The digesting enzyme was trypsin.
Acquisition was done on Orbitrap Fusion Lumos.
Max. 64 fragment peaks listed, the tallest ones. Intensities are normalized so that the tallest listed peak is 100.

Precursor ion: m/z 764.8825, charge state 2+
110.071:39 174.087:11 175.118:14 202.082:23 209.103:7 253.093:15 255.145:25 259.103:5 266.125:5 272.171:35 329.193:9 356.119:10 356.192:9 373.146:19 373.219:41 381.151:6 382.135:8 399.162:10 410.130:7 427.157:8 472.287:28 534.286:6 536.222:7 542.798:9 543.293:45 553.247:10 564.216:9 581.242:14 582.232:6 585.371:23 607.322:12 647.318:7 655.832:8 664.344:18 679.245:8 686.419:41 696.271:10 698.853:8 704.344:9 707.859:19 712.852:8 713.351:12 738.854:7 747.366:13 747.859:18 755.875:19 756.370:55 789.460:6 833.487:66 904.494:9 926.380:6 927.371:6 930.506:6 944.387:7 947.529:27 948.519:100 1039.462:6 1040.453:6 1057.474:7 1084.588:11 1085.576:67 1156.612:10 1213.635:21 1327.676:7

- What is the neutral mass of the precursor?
  The expression (m/z − 1.00728) × 2 evaluates to 1527.750 Da.

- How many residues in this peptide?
  Peptide length = 14 residues.

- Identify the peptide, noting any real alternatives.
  {"NSNGAHN[+0.9840]FTIVTPR": "90%"}

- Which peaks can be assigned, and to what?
  y8+ (948.519) | y9+ (1085.576) | y7+ (833.487) | prec-NH3++ (756.370) | y9++ (543.293) | y3+ (373.219) | y6+ (686.419) | H immonium (110.071) | y2+ (272.171) | y4+ (472.287) | y2-NH3+ (255.145) | y5+ (585.371) | b2+ (202.082) | y11+ (1213.635) | prec-H2O++ (755.875) | y13++ (707.859) | b4+ (373.146) | y12++ (664.344) | int(HN[+0.9840]) (253.093) | b6+ (581.242) | y1+ (175.118) | y11++ (607.322) | a2+ (174.087) | y10+ (1156.612) | b4-NH3+ (356.119) | b7+ (696.271) | a6+ (553.247) | b6-NH3+ (564.216) | y3-NH3+ (356.192) | y13-H2O++ (698.853) | y12-NH3++ (655.832) | b7-NH3+ (679.245) | b5-NH3+ (427.157) | y12+ (1327.676) | b9+ (944.387) | b10+ (1057.474) | int(AH) (209.103) | int(GAHN[+0.9840]) (381.151) | y8-H2O+ (930.506) | b9-H2O+ (926.380) | b10-H2O+ (1039.462) | y9-H2O++ (534.286) | b10-NH3+ (1040.453) | int(GAH) (266.125) | int(SNG) (259.103)

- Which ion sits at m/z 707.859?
  The m/z 707.859 peak is y13++, meaning the last 13 residues (SNGAHNFTIVTPR), charge 2+.